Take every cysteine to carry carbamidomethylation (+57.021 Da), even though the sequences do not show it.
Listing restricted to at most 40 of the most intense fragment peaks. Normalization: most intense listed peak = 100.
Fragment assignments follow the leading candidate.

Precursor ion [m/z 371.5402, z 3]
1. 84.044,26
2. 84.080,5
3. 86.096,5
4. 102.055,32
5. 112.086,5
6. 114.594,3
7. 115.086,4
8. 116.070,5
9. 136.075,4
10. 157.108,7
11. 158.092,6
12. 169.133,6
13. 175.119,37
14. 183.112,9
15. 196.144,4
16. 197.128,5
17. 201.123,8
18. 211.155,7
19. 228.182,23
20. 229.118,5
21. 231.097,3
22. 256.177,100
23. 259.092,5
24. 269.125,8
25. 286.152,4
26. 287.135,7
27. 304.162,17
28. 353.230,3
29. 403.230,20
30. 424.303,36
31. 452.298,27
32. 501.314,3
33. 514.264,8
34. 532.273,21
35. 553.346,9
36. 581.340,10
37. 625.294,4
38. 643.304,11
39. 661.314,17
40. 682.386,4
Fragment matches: 175.119 -> y1, 304.162 -> y2, 403.230 -> y3, 532.273 -> y4, 661.314 -> y5, 256.177 -> b2, 353.230 -> b3, 452.298 -> b4, 581.340 -> b5, 157.108 -> y1-H2O, 158.092 -> y1-NH3, 286.152 -> y2-H2O, 287.135 -> y2-NH3, 514.264 -> y4-H2O, 643.304 -> y5-H2O, 228.182 -> a2, 424.303 -> a4, 553.346 -> a5, 169.133 -> int VP-CO, 197.128 -> int VP, 201.123 -> int VE-CO, 229.118 -> int VE, 231.097 -> int EE-CO, 259.092 -> int EE, 84.044 -> imm. E-H2O, 102.055 -> imm. E, 112.086 -> imm. R-NH3
ID: RVPVEEVER
Posterior probability: 99%
PTMs: none
Chemical formula: C47H81N15O16
Calculated mass: 1111.5986 Da
Error: +0.2 ppm
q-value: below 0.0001
Precursor neutral mass: 1111.599 Da

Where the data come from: The analysed material came from Toxoplasma gondii ME49. The sample: strain: ME49; extract: in-gel tryptic digest. Enzyme used for proteolysis: trypsin. These spectra were measured on Orbitrap Eclipse.